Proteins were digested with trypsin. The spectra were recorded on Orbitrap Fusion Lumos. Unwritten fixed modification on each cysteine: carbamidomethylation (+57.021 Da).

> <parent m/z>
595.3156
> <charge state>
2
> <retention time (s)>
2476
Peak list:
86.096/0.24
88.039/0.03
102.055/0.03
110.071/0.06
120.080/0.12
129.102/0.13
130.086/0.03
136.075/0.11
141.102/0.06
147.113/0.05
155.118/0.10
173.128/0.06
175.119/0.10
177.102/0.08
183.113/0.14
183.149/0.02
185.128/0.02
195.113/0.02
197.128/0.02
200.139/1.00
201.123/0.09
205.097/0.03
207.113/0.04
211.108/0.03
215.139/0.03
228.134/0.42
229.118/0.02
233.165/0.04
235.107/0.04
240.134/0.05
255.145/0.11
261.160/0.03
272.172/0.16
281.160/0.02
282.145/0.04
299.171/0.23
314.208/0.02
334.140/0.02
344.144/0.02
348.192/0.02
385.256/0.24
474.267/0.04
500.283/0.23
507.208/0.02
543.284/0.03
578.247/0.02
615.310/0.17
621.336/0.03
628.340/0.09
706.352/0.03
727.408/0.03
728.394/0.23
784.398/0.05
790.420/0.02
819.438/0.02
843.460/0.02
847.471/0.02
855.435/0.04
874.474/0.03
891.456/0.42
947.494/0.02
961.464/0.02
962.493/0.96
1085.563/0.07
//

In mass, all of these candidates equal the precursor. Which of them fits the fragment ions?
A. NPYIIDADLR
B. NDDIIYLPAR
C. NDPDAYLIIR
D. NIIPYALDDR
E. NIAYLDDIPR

Candidate E: NIAYLDDIPR. The counts of b and y ions that match are 2 for A, 1 for B, 1 for C, 3 for D and 10 for E.

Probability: 0.99
Peak assignments:
- imm. L/I, 86.10
- imm. D, 88.04
- imm. Y, 136.08
- y1, 175.12
- IA internal, 185.13
- a2, 200.14
- LD-28 internal, 201.12
- AY-28 internal, 207.11
- b2-17, 211.11
- b2, 228.13
- LD internal, 229.12
- AY internal, 235.11
- y2-17, 255.15
- y2, 272.17
- b3-18, 281.16
- b3-17, 282.15
- b3, 299.17
- LDD internal, 344.14
- IAY internal, 348.19
- y3, 385.26
- y4, 500.28
- YLDD internal, 507.21
- y5, 615.31
- y6, 728.39
- y7, 891.46
- y8, 962.49